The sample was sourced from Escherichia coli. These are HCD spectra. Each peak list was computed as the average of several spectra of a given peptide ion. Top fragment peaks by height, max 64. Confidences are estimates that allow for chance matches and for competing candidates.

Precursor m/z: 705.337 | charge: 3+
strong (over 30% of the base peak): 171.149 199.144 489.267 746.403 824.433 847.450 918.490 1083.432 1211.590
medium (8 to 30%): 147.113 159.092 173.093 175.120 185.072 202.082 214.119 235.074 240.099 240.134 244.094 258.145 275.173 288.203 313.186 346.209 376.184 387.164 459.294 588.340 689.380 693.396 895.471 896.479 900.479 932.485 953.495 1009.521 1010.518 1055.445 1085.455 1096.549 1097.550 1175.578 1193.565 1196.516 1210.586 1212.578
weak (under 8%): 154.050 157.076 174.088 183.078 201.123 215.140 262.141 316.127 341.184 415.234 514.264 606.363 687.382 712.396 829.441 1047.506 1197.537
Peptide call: GGEQWMHEGAIATGTVINDK 0.99
Mods: none
Explained intensity: 38%
Source protein: Antigen 43 (flu, P39180)
Position in protein: 153-172
Assigned peaks: b10 = 1083.432 | y8 = 847.450 | y7 = 746.403 | y9 = 918.490 | y4 = 489.267 | y3 = 376.184 | y1 = 147.113 | int(GAIA) = 313.186 | imm W = 159.092 | b11 = 1196.516 | y6 = 689.380 | int(GTV-H2O) = 240.134 | y9-H2O = 900.479 | y5 = 588.340 | int(GTV) = 258.145 | b3 = 244.094 | a10 = 1055.445 | y2 = 262.141 | b11 M+1 = 1197.537 | y8-H2O = 829.441